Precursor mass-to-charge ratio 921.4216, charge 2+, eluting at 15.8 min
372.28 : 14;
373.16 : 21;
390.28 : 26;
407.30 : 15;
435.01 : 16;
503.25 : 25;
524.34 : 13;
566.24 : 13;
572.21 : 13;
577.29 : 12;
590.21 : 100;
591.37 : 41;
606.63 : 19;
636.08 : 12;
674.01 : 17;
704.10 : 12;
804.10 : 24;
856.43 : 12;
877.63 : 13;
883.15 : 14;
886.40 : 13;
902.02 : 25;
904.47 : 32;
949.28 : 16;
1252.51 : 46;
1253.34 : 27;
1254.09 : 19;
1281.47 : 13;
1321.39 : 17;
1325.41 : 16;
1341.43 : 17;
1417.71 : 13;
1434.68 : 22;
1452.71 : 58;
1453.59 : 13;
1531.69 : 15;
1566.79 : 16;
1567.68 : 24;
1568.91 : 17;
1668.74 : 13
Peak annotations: nothing assigned
Assignment: none found
Measured neutral mass: 1840.829 Da

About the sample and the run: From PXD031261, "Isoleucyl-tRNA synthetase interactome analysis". Source species: Homo sapiens. The sample: strain: HEK293T; material: cells; extract: anti-Flag affinity purification eluate, in-gel tryptic digest. Enzymatic digestion was performed using trypsin. Instrument: Orbitrap Fusion Lumos; fragmentation: CID. Fragment tolerance: 0.5 m/z.